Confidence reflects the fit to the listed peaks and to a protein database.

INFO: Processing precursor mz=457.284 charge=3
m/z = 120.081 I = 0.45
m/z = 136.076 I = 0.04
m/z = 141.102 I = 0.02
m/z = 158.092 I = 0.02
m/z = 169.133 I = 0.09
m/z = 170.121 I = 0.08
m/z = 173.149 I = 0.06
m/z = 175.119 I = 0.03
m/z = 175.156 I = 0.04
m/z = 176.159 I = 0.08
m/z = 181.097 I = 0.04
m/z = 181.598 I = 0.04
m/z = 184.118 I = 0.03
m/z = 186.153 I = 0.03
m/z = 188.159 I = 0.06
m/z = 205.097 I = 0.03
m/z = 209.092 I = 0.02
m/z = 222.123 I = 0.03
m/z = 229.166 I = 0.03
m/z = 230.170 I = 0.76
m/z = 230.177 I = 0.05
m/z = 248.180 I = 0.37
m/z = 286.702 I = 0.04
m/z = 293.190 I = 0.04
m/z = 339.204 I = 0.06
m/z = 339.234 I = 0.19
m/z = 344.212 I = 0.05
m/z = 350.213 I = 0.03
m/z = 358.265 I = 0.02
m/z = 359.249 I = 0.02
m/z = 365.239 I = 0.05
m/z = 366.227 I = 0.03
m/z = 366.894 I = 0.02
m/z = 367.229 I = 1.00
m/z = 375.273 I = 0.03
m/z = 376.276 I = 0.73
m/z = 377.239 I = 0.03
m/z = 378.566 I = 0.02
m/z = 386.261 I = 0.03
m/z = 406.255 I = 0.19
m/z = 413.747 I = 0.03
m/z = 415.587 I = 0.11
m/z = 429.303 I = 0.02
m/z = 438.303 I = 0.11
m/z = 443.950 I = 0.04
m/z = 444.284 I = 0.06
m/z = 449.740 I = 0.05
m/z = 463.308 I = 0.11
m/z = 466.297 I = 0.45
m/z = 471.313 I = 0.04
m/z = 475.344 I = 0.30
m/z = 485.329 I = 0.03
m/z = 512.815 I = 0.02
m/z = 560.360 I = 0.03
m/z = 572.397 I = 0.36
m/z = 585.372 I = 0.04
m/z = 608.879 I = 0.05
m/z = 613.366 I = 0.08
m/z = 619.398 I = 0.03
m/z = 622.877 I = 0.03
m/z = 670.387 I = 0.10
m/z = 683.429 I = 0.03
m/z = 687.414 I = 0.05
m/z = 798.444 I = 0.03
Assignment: [TMT6plex]-HVFGQPVK[TMT6plex]
Match probability: 0.99
Runners-up: n/a
PTMs: a TMT 6/10/11-plex tag on the N-terminus and a TMT 6/10/11-plex tag on K8
Formula: C59[13C]8H106N14[15N]2O14
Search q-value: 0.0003
Protein's organism: Rattus norvegicus
Assignments:
ion	m/z
b1	367.229
tag ion	230.170
y1	376.276
b2	466.297
imm. F	120.081
y3	572.397
y2	475.344
a1	339.234
a2	438.303
b4	670.387
b3	613.366
y3++	286.702
a3	585.372
FG internal	205.097
b5	798.444
b1++	184.118
y4-NH3	683.429
y1-NH3	359.249
y1-H2O	358.265

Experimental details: Organism: Rattus norvegicus. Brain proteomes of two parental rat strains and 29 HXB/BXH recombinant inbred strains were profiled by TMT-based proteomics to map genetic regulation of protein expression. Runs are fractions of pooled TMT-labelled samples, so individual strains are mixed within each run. Recorded for this sample: material: whole brain. Proteins were cut into peptides with trypsin. Run on Orbitrap Fusion, fragmented with HCD.